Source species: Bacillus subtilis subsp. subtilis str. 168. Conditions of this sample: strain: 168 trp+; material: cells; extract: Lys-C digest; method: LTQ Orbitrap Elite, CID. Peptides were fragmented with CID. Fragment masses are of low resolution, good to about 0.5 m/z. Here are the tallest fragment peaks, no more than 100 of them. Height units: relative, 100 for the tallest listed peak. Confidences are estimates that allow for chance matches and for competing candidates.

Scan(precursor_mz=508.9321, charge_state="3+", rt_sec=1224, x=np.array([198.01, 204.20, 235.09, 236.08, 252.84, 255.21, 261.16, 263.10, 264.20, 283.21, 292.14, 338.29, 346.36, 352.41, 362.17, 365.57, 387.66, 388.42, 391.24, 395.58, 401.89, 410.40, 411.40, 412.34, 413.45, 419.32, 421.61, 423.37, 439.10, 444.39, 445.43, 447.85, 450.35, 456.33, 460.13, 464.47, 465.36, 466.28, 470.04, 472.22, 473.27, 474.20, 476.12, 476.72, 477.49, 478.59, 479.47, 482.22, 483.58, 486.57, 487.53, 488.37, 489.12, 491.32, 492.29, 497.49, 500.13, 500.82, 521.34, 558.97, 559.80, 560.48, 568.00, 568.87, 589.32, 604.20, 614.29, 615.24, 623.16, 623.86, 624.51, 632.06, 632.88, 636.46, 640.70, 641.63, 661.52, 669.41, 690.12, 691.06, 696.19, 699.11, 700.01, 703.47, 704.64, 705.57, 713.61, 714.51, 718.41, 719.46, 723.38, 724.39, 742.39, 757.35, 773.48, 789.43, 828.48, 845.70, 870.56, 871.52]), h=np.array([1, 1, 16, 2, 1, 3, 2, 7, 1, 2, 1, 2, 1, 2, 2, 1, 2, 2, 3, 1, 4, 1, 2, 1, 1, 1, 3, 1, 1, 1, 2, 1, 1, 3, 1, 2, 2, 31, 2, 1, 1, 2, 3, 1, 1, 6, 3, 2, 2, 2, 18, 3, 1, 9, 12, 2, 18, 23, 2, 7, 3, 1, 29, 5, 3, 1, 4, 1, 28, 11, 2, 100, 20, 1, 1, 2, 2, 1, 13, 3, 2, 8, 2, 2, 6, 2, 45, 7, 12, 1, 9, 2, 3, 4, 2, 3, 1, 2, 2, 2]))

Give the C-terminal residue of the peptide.
Lysine, written K.

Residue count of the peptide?
It has 13 residues.

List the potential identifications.
#1 VYQGRVVSDKMDK (prob. 99%)

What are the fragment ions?
632.06 is y11++ | 713.61 is y12++ | 568.00 is y10++ | 235.09 is a2 | 690.12 is b12++ | 723.38 is y6 | 263.10 is b2 | 401.89 is b7++ | 391.24 is b3 | 703.47 is b6 | 724.39 is y6 iso1 | 521.34 is y4